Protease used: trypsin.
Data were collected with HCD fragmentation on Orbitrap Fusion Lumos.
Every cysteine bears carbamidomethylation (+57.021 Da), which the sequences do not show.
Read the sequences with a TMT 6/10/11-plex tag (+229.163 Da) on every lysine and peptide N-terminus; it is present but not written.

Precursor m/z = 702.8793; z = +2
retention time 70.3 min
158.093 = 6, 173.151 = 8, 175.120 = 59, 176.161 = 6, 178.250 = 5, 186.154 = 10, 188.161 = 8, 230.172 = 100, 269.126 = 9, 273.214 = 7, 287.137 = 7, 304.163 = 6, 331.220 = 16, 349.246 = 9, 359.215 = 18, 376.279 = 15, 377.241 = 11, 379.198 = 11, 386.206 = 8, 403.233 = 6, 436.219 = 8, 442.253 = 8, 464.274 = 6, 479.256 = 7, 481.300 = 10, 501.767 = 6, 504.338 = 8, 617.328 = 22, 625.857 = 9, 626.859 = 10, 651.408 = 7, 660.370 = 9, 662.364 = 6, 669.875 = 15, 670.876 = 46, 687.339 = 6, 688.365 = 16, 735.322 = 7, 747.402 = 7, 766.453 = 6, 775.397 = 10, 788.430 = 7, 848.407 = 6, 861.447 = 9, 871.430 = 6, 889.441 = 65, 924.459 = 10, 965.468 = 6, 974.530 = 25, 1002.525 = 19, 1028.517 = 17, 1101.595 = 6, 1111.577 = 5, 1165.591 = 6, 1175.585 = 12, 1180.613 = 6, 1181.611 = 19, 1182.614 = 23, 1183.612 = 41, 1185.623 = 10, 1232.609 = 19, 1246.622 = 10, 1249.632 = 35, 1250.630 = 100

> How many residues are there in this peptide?
The peptide has 10 residues.

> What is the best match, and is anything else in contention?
{"FSH(ox)ASNIVER": "fairly high"}

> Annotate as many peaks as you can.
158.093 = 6 y1-NH3, 173.151 = 8 ?, 175.120 = 59 y1, 176.161 = 6 ?, 178.250 = 5 ?, 186.154 = 10 ?, 188.161 = 8 ?, 230.172 = 100 intact tag, 269.126 = 9 ?, 273.214 = 7 ?, 287.137 = 7 y2-NH3, 304.163 = 6 y2, 331.220 = 16 ?, 349.246 = 9 a1, 359.215 = 18 ?, 376.279 = 15 ?, 377.241 = 11 b1, 379.198 = 11 b5-H2O²⁺, 386.206 = 8 y3-NH3, 403.233 = 6 y3, 436.219 = 8 b6-H2O²⁺, 442.253 = 8 ?, 464.274 = 6 b2, 479.256 = 7 ?, 481.300 = 10 ?, 501.767 = 6 b7²⁺, 504.338 = 8 ?, 617.328 = 22 b3, 625.857 = 9 ?, 626.859 = 10 ?, 651.408 = 7 ?, 660.370 = 9 a4, 662.364 = 6 ?, 669.875 = 15 ?, 670.876 = 46 ?, 687.339 = 6 ?, 688.365 = 16 b4, 735.322 = 7 ?, 747.402 = 7 a5, 766.453 = 6 ?, 775.397 = 10 b5, 788.430 = 7 y7, 848.407 = 6 ?, 861.447 = 9 a6, 871.430 = 6 b6-H2O, 889.441 = 65 b6, 924.459 = 10 y8-NH3, 965.468 = 6 ?, 974.530 = 25 a7, 1002.525 = 19 b7, 1028.517 = 17 y9, 1101.595 = 6 b8, 1111.577 = 5 ?, 1165.591 = 6 ?, 1175.585 = 12 ?, 1180.613 = 6 ?, 1181.611 = 19 ?, 1182.614 = 23 ?, 1183.612 = 41 ?, 1185.623 = 10 ?, 1232.609 = 19 ?, 1246.622 = 10 ?, 1249.632 = 35 ?, 1250.630 = 100 ?

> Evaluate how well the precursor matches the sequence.
The calculated m/z comes out at 702.8753, for an error of +5.7 ppm.